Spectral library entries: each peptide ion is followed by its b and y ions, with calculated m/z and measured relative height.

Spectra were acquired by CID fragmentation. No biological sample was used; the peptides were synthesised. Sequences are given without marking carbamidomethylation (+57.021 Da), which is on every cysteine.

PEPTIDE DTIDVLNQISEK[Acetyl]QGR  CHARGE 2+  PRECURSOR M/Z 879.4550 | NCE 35
330.166 ... 2 <b3+>
360.199 ... 16 <y3+>
445.193 ... 5 <b4+>
530.305 ... 48 <y4+>
544.261 ... 15 <b5+>
551.286 ... 1 <y9++>
607.828 ... 1 <y10++>
657.345 ... 20 <b6+>
659.347 ... 28 <y5+>
714.876 ... 7 <y12++>
746.379 ... 100 <y6+>
771.388 ... 12 <b7+>
859.463 ... 36 <y7+>
899.447 ... 14 <b8+>
987.522 ... 22 <y8+>
1012.531 ... 48 <b9+>
1099.563 ... 9 <b10+>
1101.565 ... 57 <y9+>
1214.649 ... 37 <y10+>
1228.606 ... 14 <b11+>
1313.717 ... 6 <y11+>
1398.711 ... 19 <b12+>
1428.744 ... 6 <y12+>
1526.770 ... 21 <b13+>
1583.791 ... 5 <b14+>

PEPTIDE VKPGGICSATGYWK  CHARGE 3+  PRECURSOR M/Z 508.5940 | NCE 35
228.171 ... 14 <b2+>
325.223 ... 1 <b3+>
327.666 ... 3 <y5++>
333.192 ... 1 <y2+>
356.694 ... 7 <b7++>
363.184 ... 1 <y6++>
400.210 ... 1 <b8++>
406.701 ... 1 <y7++>
435.729 ... 3 <b9++>
486.716 ... 10 <y8++>
496.255 ... 7 <y3+>
552.350 ... 4 <b6+>
553.277 ... 11 <y4+>
648.806 ... 100 <y12++>
654.325 ... 17 <y5+>
712.381 ... 4 <b7+>
725.362 ... 4 <y6+>
812.394 ... 8 <y7+>
870.450 ... 2 <b9+>
972.424 ... 1 <y8+>

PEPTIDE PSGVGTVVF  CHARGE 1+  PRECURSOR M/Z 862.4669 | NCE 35
341.182 ... 9 <b4+>
398.203 ... 7 <b5+>
465.271 ... 1 <y4+>
499.251 ... 8 <b6+>
522.292 ... 2 <y5+>
598.320 ... 52 <b7+>
621.361 ... 3 <y6+>
678.382 ... 13 <y7+>
697.388 ... 100 <b8+>
765.414 ... 2 <y8+>

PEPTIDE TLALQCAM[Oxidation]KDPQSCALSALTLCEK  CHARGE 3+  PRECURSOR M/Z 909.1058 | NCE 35
286.176 ... 2 <b3+>
325.663 ... 3 <y5++>
382.205 ... 2 <y6++>
399.260 ... 5 <b4+>
436.186 ... 52 <y3+>
517.781 ... 5 <y9++>
527.319 ... 7 <b5+>
549.270 ... 43 <y4+>
553.300 ... 2 <y10++>
574.776 ... 7 <b10++>
623.302 ... 7 <b11++>
633.315 ... 4 <y11++>
650.318 ... 97 <y5+>
676.831 ... 10 <y12++>
687.349 ... 17 <b6+>
730.847 ... 26 <b13++>
740.860 ... 4 <y13++>
758.387 ... 11 <b7+>
763.402 ... 77 <y6+>
789.387 ... 37 <y14++>
810.863 ... 11 <b14++>
834.439 ... 82 <y7+>
846.381 ... 69 <b15++>
921.471 ... 100 <y8+>
946.439 ... 42 <b17++>
981.958 ... 23 <b18++>
984.465 ... 11 <y17++>
1019.984 ... 7 <y18++>
1033.517 ... 17 <b9+>
1034.555 ... 57 <y9+>
1038.500 ... 50 <b19++>
1089.024 ... 48 <b20++>
1099.999 ... 12 <y19++>
1105.592 ... 25 <y10+>
1145.566 ... 40 <b21++>
1148.544 ... 58 <b10+>
1164.029 ... 16 <y20++>
1220.571 ... 23 <y21++>
1225.581 ... 18 <b22++>
1245.597 ... 2 <b11+>
1256.089 ... 4 <y22++>
1265.623 ... 20 <y11+>
1290.102 ... 13 <b23++>
1312.631 ... 3 <y23++>
1352.655 ... 30 <y12+>
1373.655 ... 11 <b12+>
1460.687 ... 2 <b13+>
1480.713 ... 2 <y13+>
1577.766 ... 3 <y14+>
1620.718 ... 1 <b14+>